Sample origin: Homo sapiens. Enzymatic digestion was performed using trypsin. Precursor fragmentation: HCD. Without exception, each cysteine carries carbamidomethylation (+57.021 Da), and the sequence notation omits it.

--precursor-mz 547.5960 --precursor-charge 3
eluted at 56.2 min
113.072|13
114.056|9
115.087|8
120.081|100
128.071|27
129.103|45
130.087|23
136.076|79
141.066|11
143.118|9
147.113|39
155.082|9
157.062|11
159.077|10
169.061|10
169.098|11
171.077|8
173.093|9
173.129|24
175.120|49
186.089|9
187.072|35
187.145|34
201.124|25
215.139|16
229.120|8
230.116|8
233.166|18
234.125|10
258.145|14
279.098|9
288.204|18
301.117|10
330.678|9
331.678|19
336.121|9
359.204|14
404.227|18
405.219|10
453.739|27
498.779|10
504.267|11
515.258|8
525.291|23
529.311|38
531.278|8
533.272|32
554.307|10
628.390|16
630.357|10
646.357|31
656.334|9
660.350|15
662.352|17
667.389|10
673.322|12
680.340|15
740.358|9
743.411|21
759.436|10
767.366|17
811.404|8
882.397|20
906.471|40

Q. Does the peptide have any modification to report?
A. No.

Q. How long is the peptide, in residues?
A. Its length is 14 residues.

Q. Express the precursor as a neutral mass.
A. A neutral mass of 1639.766 Da follows from (m/z − 1.00728) × 3.

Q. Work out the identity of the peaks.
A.
120.081	imm F
175.120	y1
187.145	a2
215.139	b2
404.227	y3
515.258	y4-H2O
533.272	y4
680.340	y5
767.366	y6
882.397	y7

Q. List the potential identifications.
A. TLQTDSIDSFETQR
Match confidence: confident, 99%
Also possible: n/a

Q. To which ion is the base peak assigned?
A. Peak at m/z 120.081, assigned imm F: the immonium ion of phenylalanine.

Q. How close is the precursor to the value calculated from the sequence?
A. The expected m/z is 547.5969, making the error -1.7 ppm.

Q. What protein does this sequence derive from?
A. Retinoblastoma-associated protein (RB1, P06400), residues 342 to 355.